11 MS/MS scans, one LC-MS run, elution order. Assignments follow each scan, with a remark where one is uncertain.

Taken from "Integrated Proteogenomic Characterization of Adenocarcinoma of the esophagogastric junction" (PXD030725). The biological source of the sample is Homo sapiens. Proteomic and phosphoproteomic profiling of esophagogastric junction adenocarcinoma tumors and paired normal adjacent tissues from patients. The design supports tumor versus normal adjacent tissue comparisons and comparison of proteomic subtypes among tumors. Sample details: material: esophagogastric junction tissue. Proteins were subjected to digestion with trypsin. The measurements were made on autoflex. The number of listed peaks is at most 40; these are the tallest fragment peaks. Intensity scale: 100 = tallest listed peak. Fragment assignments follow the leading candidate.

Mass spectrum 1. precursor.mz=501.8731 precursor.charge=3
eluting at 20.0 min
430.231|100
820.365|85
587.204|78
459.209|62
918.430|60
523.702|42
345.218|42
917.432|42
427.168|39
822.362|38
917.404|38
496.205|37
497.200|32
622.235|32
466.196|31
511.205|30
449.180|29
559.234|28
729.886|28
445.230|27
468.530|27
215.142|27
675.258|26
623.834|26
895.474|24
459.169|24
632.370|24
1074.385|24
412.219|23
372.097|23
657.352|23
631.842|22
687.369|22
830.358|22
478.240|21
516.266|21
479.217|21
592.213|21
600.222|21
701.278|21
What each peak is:
ion	m/z
y4	430.231
y7	820.365
y8	917.432
y8^2+	459.209
b4	427.168
b5	587.204
b9	1074.385
y4-H2O	412.219
precursor-NH3^3+	496.205
Candidates, best first:
- TGHMC(cam)PFT(-h2o)C(cam)PADK, probability 0.35
- other, probability 0.65

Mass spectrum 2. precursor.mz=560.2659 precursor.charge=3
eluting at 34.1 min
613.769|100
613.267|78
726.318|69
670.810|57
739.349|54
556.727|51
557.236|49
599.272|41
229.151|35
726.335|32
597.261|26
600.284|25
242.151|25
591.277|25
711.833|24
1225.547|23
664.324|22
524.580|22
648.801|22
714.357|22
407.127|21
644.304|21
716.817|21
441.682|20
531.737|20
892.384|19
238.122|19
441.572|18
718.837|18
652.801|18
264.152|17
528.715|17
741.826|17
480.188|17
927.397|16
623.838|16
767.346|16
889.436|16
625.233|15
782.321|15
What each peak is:
ion	m/z
y2	229.151
b9^2+	556.727
b10	1225.547
b10^2+	613.267
b11-H2O^2+	652.801
b12-H2O^2+	716.817
b10^2+ iso1	613.769
Candidates, best first:
- YTC(cam)HVQHEGLPQPL, probability 0.35
- other, probability 0.65

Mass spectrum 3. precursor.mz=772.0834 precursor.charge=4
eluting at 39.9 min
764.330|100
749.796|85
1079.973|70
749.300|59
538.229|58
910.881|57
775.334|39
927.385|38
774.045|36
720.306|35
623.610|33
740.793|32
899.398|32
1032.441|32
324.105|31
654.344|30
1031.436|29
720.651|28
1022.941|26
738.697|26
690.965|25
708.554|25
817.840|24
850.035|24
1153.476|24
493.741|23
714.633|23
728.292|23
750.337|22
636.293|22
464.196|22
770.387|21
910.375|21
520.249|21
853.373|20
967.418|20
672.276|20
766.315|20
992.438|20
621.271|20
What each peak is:
ion	m/z
y16^2+	910.375
y18^2+	1031.436
y19^2+	1079.973
y19^3+	720.306
y22^3+	850.035
b2	324.105
b4	538.229
b6	764.330
b7	927.385
b9	1153.476
y18-NH3^2+	1022.941
Candidates, best first:
- YC(cam)LTPEYPELGEPAHNHHAHN(deam)YYNSA, probability 0.30
- YC(cam)LTPEYPELGEPAHNHHAHNYYN(deam)SA, probability 0.30
- YC(cam)LTPEYPELGEPAHN(deam)HHAHNYYNSA, probability 0.25
- other, probability 0.15

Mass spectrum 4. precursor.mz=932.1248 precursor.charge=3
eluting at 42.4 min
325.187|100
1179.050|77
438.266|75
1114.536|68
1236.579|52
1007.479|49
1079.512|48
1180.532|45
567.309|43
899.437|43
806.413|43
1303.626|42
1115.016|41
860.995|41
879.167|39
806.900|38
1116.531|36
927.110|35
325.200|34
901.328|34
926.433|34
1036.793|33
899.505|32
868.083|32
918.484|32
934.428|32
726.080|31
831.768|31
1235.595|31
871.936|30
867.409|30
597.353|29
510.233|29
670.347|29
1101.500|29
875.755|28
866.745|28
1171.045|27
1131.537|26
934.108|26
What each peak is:
ion	m/z
y6	670.347
y14^2+	806.413
y19^2+	1114.536
y20^2+	1179.050
y21^2+	1235.595
y22^3+	866.745
b3	325.187
b4	438.266
b5	567.309
b8	926.433
b19^2+	1131.537
b20-NH3^2+	1180.532
b21-H2O^2+	1236.579
Candidates, best first:
- (+26)-VAQLEAQC(cam)QEPC(cam)KDTVQIHDITGK, probability 0.40
- other, probability 0.60

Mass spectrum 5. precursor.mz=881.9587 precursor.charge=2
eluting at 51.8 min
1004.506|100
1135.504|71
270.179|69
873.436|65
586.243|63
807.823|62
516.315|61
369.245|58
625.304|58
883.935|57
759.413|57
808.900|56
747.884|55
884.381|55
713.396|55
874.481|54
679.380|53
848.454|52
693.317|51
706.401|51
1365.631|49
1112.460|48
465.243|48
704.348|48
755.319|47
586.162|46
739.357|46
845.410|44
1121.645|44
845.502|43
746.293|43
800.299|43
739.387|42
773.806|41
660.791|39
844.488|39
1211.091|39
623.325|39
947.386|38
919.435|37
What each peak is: none
Candidates, best first: no confident match

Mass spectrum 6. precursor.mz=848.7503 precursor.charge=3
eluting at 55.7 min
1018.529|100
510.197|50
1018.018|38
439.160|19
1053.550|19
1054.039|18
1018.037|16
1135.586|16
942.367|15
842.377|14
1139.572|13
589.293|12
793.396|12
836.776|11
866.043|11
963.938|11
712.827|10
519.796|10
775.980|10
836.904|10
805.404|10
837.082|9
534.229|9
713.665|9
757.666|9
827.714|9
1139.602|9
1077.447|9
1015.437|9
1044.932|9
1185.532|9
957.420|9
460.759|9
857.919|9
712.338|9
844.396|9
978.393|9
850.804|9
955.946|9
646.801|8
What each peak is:
ion	m/z
y10	1139.572
y18^2+	1018.018
y19^2+	1053.550
b3	439.160
b4	510.197
Candidates, best first:
- M(ox)QYAPN(deam)TQVEILPQGHESPIFK, probability 0.45
- M(ox)QYAPNTQ(deam)VEILPQGHESPIFK, probability 0.15
- other, probability 0.40

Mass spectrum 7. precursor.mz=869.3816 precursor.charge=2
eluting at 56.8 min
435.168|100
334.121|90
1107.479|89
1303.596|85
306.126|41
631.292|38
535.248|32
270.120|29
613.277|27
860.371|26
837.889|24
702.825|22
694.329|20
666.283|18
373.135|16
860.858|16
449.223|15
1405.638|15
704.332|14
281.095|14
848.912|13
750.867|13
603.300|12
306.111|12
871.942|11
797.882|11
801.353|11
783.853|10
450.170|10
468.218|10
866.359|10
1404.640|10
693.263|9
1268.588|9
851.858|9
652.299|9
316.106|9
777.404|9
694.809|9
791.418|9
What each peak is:
ion	m/z
y4	535.248
y5	666.283
y9	1107.479
y11	1303.596
y11^2+	652.299
y12	1404.640
y12^2+	702.825
b2	334.121
b3	435.168
b5	631.292
b2-H2O	316.106
b5-H2O	613.277
a2	306.126
precursor-H2O^2+	860.371
y12 iso1	1405.638
Candidates, best first:
- M(ox)WTPVPNTEMSWDK, probability 0.85
- other, probability 0.15
Explained intensity: 65%
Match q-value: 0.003
Peptide ends: one end was not made by the enzyme

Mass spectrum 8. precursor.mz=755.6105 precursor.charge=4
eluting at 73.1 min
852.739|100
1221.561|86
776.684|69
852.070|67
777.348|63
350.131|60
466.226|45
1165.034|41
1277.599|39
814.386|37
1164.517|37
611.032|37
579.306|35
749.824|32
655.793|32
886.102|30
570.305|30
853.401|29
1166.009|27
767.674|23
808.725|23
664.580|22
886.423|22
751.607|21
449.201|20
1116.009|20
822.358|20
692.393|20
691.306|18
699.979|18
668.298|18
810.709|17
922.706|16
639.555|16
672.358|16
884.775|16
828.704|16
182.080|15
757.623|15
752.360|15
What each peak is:
ion	m/z
y1	182.080
y4	466.226
y5	579.306
y6	692.393
b11^2+	655.793
b12^2+	691.306
b14^2+	822.358
b18^3+	699.979
b20^2+	1164.517
b20^3+	776.684
b21^3+	814.386
b22^2+	1277.599
b22^3+	852.070
y3-NH3	350.131
y4-NH3	449.201
Candidates, best first:
- FHEFHSPALEDADFDNKPMVLLVGQY, probability 0.90
Explained intensity: 41%
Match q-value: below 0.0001
Peptide ends: one end was not made by the enzyme

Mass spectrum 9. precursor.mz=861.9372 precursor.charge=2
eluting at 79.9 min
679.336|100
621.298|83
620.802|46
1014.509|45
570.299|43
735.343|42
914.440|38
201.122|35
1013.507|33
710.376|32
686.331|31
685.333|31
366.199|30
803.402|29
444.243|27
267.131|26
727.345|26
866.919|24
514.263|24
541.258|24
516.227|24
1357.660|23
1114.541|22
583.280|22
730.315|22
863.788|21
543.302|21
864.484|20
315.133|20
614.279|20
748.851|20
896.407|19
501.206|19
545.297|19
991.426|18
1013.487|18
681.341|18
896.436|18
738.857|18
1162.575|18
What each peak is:
ion	m/z
y2	267.131
y3	366.199
y7	710.376
b5	570.299
b6	685.333
b8	914.440
b9	1013.507
b10	1114.541
b13	1357.660
b8-H2O	896.436
internal WQAD	501.206
Candidates, best first:
- ALWQADTQVTSGVVTF, probability 0.90
Explained intensity: 27%
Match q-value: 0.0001
Peptide ends: one end was not made by the enzyme

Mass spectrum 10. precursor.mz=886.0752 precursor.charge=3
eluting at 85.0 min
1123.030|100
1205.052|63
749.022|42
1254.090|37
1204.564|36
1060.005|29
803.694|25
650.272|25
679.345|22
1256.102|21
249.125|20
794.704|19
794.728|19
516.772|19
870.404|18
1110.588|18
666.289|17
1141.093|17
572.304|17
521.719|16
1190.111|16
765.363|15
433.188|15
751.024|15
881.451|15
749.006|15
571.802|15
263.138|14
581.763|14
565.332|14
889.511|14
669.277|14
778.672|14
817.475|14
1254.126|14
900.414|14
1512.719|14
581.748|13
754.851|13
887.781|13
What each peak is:
ion	m/z
y2	249.125
y11^2+	679.345
b9^2+	521.719
b12^2+	650.272
b20^2+	1123.030
b21^2+	1204.564
b22^2+	1254.090
b17-NH3^2+	900.414
Candidates, best first:
- M(ox)GLNAEHSWADAPIVAHLWEYVM, probability 0.50
- MGLNAEHSW(ox)ADAPIVAHLWEYVM, probability 0.10
- other, probability 0.40

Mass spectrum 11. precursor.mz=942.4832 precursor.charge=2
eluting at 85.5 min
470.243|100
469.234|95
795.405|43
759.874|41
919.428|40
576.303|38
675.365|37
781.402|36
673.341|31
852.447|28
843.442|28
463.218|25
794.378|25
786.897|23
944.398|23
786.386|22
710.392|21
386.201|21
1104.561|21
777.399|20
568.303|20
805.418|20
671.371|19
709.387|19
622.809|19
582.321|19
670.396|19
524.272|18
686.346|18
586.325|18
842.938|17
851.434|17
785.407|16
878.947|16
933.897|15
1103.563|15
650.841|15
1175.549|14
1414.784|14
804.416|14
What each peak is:
ion	m/z
y4	524.272
y7	781.402
y8	852.447
b5	576.303
b6	675.365
b7	804.416
b10	1103.563
internal TGVQ	386.201
internal ESFV	463.218
Candidates, best first:
- IESFVVEDIATGVQTLY, probability 0.90
Explained intensity: 22%
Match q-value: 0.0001
Peptide ends: one end was not made by the enzyme